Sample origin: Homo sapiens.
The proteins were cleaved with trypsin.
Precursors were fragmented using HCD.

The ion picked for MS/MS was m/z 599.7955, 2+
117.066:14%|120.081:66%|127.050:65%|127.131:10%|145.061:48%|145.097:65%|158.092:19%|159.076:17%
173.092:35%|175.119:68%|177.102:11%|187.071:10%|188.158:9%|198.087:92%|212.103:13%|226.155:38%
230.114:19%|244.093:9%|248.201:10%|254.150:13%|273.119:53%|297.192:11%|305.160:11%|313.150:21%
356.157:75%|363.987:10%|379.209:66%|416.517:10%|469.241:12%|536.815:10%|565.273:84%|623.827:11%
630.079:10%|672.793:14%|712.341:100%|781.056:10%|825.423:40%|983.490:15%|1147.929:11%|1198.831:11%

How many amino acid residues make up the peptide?
Residue count: 11.

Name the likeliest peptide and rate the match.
{"(+43.01)-TAGTLFGEGFR": "99%"}

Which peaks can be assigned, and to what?
175.12 y1
379.21 y3
565.27 y5
712.34 y6
825.42 y7
983.49 y9
145.06 b1
273.12 b3
158.09 y1-17
305.16 y2-17
198.09 b2-18
356.16 b4-18
469.24 b5-18
117.07 a1
159.08 int(GT)
187.07 int(GE)
212.10 int(AGT-18)
230.11 int(AGT)
244.09 int(GEG)
120.08 imm F

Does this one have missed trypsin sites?
Zero.

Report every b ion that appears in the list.
b1 and b3.

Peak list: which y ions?
y1, y3, y5, y6, y7 and y9.